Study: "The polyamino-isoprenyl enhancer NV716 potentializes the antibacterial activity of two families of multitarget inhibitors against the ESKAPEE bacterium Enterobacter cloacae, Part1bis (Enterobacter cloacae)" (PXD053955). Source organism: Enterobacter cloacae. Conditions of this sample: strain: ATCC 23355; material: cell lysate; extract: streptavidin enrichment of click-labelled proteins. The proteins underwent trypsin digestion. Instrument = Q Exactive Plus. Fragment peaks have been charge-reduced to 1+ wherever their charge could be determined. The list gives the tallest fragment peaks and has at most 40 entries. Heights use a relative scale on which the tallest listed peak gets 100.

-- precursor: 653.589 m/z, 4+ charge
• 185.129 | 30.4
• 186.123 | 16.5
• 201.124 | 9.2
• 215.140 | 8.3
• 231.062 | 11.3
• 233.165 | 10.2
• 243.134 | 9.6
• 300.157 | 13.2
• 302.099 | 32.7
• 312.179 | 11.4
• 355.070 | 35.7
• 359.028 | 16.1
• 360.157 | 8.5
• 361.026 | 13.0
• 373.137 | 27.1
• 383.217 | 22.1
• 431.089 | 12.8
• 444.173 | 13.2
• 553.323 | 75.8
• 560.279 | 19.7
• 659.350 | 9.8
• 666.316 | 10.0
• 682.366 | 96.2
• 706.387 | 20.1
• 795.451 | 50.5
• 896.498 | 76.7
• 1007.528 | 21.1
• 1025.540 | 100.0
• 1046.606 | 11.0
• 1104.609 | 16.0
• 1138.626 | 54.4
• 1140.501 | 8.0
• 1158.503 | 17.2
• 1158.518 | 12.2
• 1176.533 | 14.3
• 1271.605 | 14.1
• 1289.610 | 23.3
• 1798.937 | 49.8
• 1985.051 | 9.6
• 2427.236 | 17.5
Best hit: AIDDAAAGKPFDTSLLETLEGLAHR
Posterior probability: 90%
PTMs: none; Bonds covered: 11 of 24; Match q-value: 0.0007; Neutral mass: 2610.327 Da; Stretches of unproven order: A1-I2, D4-K9, P10-L15, G21-L22, H24-R25
Explained peaks: 312.179 [y2], 383.217 [y3], 553.323 [y5], 682.366 [y6], 795.451 [y7], 896.498 [y8], 1025.540 [y9], 1138.626 [y10], 1798.937 [y16], 2427.236 [y23], 185.129 [b2], 300.157 [b3], 1007.528 [y9-H2O], 186.123 [int GK], 201.124 [int SL], 215.140 [int TL], 231.062 [int DD], 243.134 [int LE], 302.099 [int DDA], 360.157 [int PFD], 373.137 [int DDAA]